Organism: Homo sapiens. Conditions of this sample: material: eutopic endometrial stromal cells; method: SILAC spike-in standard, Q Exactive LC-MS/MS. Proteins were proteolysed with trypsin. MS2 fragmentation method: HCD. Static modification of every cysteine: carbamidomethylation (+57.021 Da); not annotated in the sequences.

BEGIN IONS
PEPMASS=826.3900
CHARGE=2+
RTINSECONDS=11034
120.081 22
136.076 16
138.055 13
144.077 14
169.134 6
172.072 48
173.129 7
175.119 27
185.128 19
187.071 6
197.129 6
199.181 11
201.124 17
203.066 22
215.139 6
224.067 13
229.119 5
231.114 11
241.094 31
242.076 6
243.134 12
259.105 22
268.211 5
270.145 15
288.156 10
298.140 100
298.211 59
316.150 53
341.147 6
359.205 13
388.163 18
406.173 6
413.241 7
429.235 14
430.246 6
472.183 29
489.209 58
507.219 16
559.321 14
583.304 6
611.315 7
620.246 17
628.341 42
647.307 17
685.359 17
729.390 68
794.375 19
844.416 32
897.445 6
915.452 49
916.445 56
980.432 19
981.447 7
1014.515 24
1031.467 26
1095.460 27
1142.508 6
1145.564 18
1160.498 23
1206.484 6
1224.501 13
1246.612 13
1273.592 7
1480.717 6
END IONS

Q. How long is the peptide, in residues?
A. It has 14 residues.

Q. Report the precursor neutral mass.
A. In daltons, 1650.765, from (m/z − 1.00728) × 2.

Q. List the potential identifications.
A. (+43.01)-QSFTMVADTPENLR (prob. 99%)

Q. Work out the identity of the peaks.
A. 120.081 [F immonium] | 144.077 [a1] | 172.072 [b1] | 175.119 [y1] | 187.071 [internal-AD] | 241.094 [b2-H2O] | 242.076 [b2-NH3] | 259.105 [b2] | 341.147 [internal-PEN] | 388.163 [b3-H2O] | 406.173 [b3] | 489.209 [b4-H2O] | 507.219 [b4] | 611.315 [y5-NH3] | 620.246 [b5-H2O] | 628.341 [y5] | 729.390 [y6] | 844.416 [y7] | 897.445 [y8-H2O] | 915.452 [y8] | 1014.515 [y9] | 1145.564 [y10] | 1246.612 [y11] | 1480.717 [y13]